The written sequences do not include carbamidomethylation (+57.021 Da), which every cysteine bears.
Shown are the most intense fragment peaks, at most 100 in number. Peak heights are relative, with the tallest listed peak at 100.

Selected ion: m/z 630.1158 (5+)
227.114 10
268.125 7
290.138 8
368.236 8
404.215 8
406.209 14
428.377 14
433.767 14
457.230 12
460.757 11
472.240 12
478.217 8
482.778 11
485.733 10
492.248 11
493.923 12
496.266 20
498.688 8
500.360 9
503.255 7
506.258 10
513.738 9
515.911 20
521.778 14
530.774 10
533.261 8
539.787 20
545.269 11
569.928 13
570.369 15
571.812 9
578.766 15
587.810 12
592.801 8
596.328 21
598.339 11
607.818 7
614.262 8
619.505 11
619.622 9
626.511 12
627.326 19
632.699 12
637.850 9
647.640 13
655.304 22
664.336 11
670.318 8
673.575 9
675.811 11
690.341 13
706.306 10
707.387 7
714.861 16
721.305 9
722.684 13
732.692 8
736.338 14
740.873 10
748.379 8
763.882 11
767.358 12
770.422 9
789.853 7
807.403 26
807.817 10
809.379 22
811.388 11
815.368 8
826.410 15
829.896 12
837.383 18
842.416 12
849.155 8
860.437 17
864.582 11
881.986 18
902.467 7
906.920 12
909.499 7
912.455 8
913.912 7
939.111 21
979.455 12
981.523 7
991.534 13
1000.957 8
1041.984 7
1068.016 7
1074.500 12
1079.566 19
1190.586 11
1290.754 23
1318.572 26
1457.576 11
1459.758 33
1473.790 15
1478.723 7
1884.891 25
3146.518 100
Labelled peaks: 807.40 = y7, 404.22 = y7++, 460.76 = y8++, 991.53 = y9, 496.27 = y9++, 539.79 = y10++, 1473.79 = y14, 860.44 = y16++, 619.62 = y17+++, 596.33 = b12++, 1884.89 = b18, 690.34 = b20+++, 902.47 = y8-H2O, 530.77 = y10-H2O++, 587.81 = b12-NH3++, 626.51 = precursor-H2O^5
Likeliest peptide: KVADALTNAVAHVDDMPNALSALSDLHAHK + a sodium ion in place of a proton (+21.982 Da) (site open)
Confidence: 0.40

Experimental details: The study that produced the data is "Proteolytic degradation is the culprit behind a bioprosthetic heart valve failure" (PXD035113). Sample organism: Homo sapiens. Digestion of the proteins employed trypsin. The instrument used was maXis.